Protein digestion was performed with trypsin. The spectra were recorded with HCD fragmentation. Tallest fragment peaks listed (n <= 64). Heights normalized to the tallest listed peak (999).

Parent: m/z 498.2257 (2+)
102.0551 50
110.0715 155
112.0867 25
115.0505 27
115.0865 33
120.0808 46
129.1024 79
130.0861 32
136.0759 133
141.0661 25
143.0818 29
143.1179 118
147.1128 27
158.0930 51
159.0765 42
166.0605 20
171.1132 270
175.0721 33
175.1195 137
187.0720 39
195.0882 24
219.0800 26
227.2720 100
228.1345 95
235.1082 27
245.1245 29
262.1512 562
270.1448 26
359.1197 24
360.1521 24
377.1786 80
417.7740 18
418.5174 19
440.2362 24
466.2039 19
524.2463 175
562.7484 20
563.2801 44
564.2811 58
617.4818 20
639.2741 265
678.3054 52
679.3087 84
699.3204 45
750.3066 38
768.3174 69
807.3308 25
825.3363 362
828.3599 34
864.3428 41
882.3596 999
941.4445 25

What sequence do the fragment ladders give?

Precursor: m/z 498.2257; charge: 2+; neutral mass: 994.437 Da.

y ladder as read from the C-terminus, with water plus a proton (19.018) as the base:
y1 175.1195: +156.1017 = R
y2 262.1512: +87.0317 = S
y3 377.1786: +115.0274 = D
y4 524.2463: +147.0677 = F
y5 639.2741: +115.0278 = D
y6 768.3174: +129.0433 = E
y7 825.3363: +57.0189 = G
y8 882.3596: +57.0233 = G
Difference between MH+ and the last y ion: 113.08 = L/I

Reading from the N-terminal end, the b series starts at a proton (1.007):
b2 171.1132: +170.1059 = possibly A + V, or G + L/I
b3 228.1345: +57.0213 = G

Matched to LGGEDFDSR, 994.436 Da calc. Telling L from I takes more than these masses.

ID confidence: confident
Assignments:
- 882.3596: y8
- 262.1512: y2
- 825.3363: y7
- 171.1132: b2
- 639.2741: y5
- 524.2463: y4
- 175.1195: y1
- 143.1179: a2
- 228.1345: b3
- 377.1786: y3
- 768.3174: y6
- 158.0930: y1-NH3
- 102.0551: imm. E
- 120.0808: imm. F
- 159.0765: int. GE-CO
- 864.3428: y8-H2O
- 187.0720: int. GE
- 750.3066: y6-H2O
- 245.1245: y2-NH3
- 115.0505: int. GG
- 112.0867: imm. R-NH3
- 807.3308: y7-H2O
- 359.1197: int. GGED
- 360.1521: y3-NH3